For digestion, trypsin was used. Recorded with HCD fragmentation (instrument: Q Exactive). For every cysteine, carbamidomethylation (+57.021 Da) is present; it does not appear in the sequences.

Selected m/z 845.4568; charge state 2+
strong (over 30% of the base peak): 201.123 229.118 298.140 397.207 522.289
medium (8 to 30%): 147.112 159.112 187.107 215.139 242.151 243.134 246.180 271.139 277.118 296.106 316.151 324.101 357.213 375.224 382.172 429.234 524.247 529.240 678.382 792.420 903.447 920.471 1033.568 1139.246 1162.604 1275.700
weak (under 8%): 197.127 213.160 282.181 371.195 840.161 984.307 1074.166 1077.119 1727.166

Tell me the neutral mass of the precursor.
Computed: 1688.899 Da. Method: (m/z − 1.00728) × 2.

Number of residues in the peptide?
Number of residues: 15.

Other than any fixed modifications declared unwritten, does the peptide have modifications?
Negative.

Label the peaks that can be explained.
147.112 = y1, 159.112 = int(SV-CO), 187.107 = int(SV), 201.123 = a2, 213.160 = int(VL), 215.139 = int(LE-CO), 229.118 = b2, 242.151 = int(IQ), 243.134 = int(LE), 246.180 = y2, 271.139 = int(NGV), 277.118 = int(FE), 298.140 = b3-H2O, 316.151 = b3, 357.213 = y3-H2O, 375.224 = y3, 397.207 = b4-H2O, 429.234 = int(SVLE), 522.289 = y4, 678.382 = y6, 792.420 = y7, 903.447 = y8-NH3, 920.471 = y8, 1033.568 = y9, 1162.604 = y10, 1275.700 = y11

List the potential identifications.
DISVLEIQNGVFEVK [confident]